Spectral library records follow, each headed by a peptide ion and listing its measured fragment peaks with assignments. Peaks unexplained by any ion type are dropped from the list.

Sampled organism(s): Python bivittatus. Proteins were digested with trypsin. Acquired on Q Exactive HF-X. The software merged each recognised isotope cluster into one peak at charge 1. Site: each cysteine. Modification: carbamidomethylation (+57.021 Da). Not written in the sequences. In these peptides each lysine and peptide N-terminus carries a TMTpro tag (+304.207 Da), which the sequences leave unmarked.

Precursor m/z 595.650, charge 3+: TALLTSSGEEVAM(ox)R
158.092 2 y1-NH3
175.119 12 y1
187.071 4 int(GE)
258.156 3 y2-CH4SO
274.103 3 int(SGE)
305.214 6 tag ion
322.154 2 y2
329.193 10 y3-CH4SO
393.191 10 y3
406.262 9 b1
449.305 5 a2
459.288 3 b2-H2O
477.299 46 b2
492.260 8 y4
557.304 13 y5-CH4SO
562.390 15 a3
590.383 100 b3
621.302 9 y5
686.347 8 y6-CH4SO
703.467 39 b4
743.368 27 y7-CH4SO
750.345 4 y6
786.504 10 b5-H2O
804.515 10 b5
807.367 12 y7
830.400 23 y8-CH4SO
873.536 5 b6-H2O
894.399 9 y8
917.432 22 y9-CH4SO
981.431 5 y9
1018.479 13 y10-CH4SO
1082.479 4 y10
Confidence: 99%

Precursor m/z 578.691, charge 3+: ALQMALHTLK
110.072 100 imm. H
221.103 3 int(HT-H2O)
223.155 3 int(LH-CO)
239.114 11 int(HT)
242.150 2 int(LQ)
251.150 7 int(LH)
305.214 7 tag ion
334.187 2 int(LHT-H2O)
348.256 3 a1
352.198 3 int(LHT)
376.251 17 b1
451.320 42 y1
489.336 20 b2
564.404 44 y2
589.400 3 a3
617.394 73 b3
647.441 5 y3-H2O
665.452 57 y3
720.440 4 a4
748.435 45 b4
784.500 33 y4-H2O
791.477 6 a5
802.510 34 y4
819.472 75 b5
897.583 4 y5-H2O
904.561 5 a6
915.594 5 y5
932.556 45 b6
986.632 3 y6
1041.618 5 a7
1069.615 10 b7
1117.672 2 y7
1142.666 3 a8
1152.652 10 b8-H2O
1170.662 8 b8
1265.737 2 b9-H2O
1283.744 3 b9
1734.057 14 p
Confidence: 99%